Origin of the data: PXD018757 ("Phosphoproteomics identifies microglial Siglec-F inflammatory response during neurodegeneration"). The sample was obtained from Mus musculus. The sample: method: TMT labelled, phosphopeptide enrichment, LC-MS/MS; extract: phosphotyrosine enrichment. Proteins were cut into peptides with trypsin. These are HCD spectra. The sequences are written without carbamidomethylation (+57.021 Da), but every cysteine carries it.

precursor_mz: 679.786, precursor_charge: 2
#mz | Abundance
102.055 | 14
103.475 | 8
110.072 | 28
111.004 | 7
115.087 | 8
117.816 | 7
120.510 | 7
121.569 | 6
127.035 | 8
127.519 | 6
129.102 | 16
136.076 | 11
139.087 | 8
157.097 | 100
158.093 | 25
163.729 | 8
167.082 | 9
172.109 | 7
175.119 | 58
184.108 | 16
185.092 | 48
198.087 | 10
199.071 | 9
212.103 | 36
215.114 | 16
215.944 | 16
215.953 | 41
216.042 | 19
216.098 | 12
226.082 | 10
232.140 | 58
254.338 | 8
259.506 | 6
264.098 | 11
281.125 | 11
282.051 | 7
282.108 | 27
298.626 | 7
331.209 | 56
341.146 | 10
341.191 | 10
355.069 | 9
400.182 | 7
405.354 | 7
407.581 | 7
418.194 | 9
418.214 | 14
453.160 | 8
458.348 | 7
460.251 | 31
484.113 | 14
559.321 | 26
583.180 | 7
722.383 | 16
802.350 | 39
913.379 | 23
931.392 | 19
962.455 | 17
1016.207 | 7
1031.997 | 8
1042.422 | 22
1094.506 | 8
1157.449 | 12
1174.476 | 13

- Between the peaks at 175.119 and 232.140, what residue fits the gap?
  Observed difference: 57.021. Matching residue: glycine (G). Residue mass: 57.021.

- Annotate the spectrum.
  y1 +R	175.119
y2 +G	232.140
y3 +V	331.209
y4 +E	460.251
y5 +V	559.321
y6 +Y[+79.9663]	802.350
y7 +E	931.392
y9 +NE	1174.476
b2 +SP	185.092
y1-NH3	158.093
y2-NH3	215.114
y7-H2O	913.379
y8-H2O	1042.422
y9-NH3	1157.449
b2-H2O	167.082
b3-H2O	281.125
b3-NH3	282.108
a2	157.097
int PN-CO	184.108
int PN	212.103
int PNE	341.146
immonium E	102.055
immonium Y	136.076
immonium Y(ph)	216.042

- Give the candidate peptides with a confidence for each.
  SPNEEY[+79.9663]VEVGR
Certainty: 99%
Could also be: none found

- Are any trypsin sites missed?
  None were missed.

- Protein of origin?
  cAMP-dependent protein kinase type I-beta regulatory subunit (Prkar1b, P12849), residues 307 to 317.

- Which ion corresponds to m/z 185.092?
  m/z 185.092 is assigned as b2, that is, the first 2 residues (SP), charge 1+.

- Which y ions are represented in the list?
  y1, y2, y3, y4, y5, y6, y7 and y9.